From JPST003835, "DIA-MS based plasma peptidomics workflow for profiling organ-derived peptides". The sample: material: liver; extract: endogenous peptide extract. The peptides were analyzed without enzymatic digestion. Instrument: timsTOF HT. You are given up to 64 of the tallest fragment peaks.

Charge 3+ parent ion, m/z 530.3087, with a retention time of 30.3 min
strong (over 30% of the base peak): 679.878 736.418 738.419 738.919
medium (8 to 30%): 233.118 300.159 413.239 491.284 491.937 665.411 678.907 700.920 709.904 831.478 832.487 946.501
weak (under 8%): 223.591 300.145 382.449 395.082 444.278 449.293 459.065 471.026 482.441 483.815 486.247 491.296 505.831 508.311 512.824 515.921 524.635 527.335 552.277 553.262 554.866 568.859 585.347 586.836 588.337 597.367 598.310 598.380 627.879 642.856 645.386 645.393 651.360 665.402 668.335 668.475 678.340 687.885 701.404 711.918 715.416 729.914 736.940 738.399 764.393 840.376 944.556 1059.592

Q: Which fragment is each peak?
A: 233.118 (y2), 300.159 (b3), 413.239 (b4), 508.311 (b5-H2O), 524.635 (precursor-NH3^3+), 552.277 (y5), 568.859 (b11^2+), 597.367 (b12^2+), 645.386 (y12^2+), 678.907 (b13^2+), 701.404 (y13-NH3^2+), 709.904 (y13^2+), 729.914 (y14-NH3^2+), 736.418 (b14^2+), 738.419 (y14^2+), 738.919 (y14^2+ iso1)

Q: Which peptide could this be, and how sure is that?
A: IGEIIGKRGIVGYDV (firm, 99%)

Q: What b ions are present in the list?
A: b3, b4, b11, b12, b13 and b14.

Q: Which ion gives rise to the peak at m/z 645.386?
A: Peak m/z 645.386 -> y12^2+: the last 12 residues (IIGKRGIVGYDV), charge 2+.

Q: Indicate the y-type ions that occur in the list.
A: y2, y5, y12, y13 and y14.